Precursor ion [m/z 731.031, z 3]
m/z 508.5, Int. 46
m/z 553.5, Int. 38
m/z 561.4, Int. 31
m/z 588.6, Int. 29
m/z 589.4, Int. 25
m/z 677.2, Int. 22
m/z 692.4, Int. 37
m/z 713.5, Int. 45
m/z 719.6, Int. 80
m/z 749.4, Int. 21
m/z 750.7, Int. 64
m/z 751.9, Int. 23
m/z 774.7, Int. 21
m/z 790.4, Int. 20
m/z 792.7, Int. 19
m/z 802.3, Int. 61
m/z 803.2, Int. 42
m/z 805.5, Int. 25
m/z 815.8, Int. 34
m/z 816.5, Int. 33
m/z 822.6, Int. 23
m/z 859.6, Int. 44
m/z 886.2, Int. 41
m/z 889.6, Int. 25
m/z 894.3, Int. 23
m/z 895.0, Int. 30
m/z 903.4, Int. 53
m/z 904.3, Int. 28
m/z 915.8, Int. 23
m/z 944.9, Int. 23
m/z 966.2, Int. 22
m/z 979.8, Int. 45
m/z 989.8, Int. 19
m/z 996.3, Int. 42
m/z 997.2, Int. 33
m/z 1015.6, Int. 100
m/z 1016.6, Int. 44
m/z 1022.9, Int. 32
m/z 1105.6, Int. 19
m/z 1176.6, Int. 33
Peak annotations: 561.4 -> y5 | 692.4 -> y6 +M | 805.5 -> y7 +L | 1015.6 -> y9 +PL | 508.5 -> y9^2 | 790.4 -> b7 | 903.4 -> b8 +I | 1105.6 -> b10 +MA | 553.5 -> b10^2 | 1176.6 -> b11 +A | 750.7 -> b14^2 +PLL | 815.8 -> b15^2 +M | 859.6 -> b16^2 +S | 895.0 -> b17^2 +A | 886.2 -> b17-18^2 | 904.3 -> b8 M+1 | 1016.6 -> y9 M+1
Candidate: AQMAMWAIMAAPLLMSADLR
Match probability: 0.90
Mods: none; Chemical formula: C96H159N25O25S4; Calculated mass: 2190.0822 Da; Share of listed intensity explained: 48%; Bonds covered: 9 of 19; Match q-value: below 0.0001; Neutral mass: 2190.071 Da

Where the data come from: The sample analysed here came from Magallana gigas. Sample conditions: material: gill mitochondria; extract: phosphoprotein-enriched mitochondrial proteins. Digestion of the proteins employed trypsin. Fragment masses are of low resolution, good to about 0.5 m/z.